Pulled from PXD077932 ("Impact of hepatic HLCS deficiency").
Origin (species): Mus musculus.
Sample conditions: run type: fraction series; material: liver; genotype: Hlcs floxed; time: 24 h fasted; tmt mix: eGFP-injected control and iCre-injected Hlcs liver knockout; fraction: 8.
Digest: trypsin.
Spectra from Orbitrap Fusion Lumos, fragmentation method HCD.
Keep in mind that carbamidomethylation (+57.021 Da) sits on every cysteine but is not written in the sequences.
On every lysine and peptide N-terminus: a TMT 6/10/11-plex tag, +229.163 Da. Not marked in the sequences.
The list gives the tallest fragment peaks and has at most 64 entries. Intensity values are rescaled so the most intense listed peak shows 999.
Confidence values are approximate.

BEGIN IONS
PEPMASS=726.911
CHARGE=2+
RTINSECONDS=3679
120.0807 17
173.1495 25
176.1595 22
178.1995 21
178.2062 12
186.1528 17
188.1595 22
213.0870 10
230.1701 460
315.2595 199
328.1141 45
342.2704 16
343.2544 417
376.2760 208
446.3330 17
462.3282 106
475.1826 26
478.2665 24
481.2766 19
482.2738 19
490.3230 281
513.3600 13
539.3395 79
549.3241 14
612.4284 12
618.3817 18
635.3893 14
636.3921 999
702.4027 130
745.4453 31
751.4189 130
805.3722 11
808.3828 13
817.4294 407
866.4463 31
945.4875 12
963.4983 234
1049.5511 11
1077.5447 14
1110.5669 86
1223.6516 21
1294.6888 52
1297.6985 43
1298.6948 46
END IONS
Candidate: LFPDDPYK, 0.99
Modified residues: only the fixed ones; Molecular formula: C64[13C]8H107N11[15N]2O18; Matched intensity: 89%; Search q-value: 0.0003; From protein: Glutathione S-transferase omega-1 (Gsto1, O09131); Residues whose order the peaks leave open: none
Matched peaks: 120.08 is immonium F, 213.09 is int PD, 230.17 is whole tag, 315.26 is a1, 328.11 is int PDD, 343.25 is b1, 376.28 is y1, 462.33 is a2, 475.18 is int FPDD, 490.32 is b2, 539.34 is y2, 618.38 is y3-18, 636.39 is y3, 702.40 is b4, 751.42 is y4, 817.43 is b5, 866.45 is y5, 945.49 is y6-18, 963.50 is y6, 1049.55 is a7, 1077.54 is b7, 1110.57 is y7